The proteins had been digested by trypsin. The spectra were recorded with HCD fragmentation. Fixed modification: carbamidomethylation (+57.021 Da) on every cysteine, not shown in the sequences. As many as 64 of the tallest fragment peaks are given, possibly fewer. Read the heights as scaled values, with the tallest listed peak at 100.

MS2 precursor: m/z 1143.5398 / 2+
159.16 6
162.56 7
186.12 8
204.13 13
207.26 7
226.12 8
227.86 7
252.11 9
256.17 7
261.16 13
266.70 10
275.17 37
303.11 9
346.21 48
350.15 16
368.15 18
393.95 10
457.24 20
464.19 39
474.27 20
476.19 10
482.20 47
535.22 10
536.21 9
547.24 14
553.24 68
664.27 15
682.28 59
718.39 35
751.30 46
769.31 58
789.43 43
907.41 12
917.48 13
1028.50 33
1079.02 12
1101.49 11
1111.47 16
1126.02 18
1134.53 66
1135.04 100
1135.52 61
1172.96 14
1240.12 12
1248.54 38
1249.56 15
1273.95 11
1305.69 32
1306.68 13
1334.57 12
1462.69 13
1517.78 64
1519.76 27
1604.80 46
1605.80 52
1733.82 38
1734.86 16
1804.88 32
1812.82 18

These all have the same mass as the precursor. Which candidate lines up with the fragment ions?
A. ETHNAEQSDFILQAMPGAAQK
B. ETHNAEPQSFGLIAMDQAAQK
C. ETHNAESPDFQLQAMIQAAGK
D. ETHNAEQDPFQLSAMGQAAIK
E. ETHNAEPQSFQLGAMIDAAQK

Answer: C

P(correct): 99%
Peak identities: 1135.04 -> parent-NH3++ | 553.24 -> b5 | 1134.53 -> parent-H2O++ | 1517.78 -> y14 | 682.28 -> b6 | 769.31 -> b7 | 1605.80 -> y15 13C | 346.21 -> y4 | 482.20 -> b4 | 751.30 -> b7-H2O | 1604.80 -> y15 | 789.43 -> y8 | 464.19 -> b4-H2O | 275.17 -> y3 | 718.39 -> y7 | 1028.50 -> y19++ | 1305.69 -> y12 | 1804.88 -> y17 | 457.24 -> y5-NH3 | 474.27 -> y5 | 368.15 -> b3 | 1812.82 -> b16 | 350.15 -> b3-H2O | 664.27 -> b6-H2O | 204.13 -> y2 | 917.48 -> y9 | 1079.02 -> y20++ | 535.22 -> b5-H2O | 536.21 -> b5-NH3 | 252.11 -> internal HN | 186.12 -> y2-H2O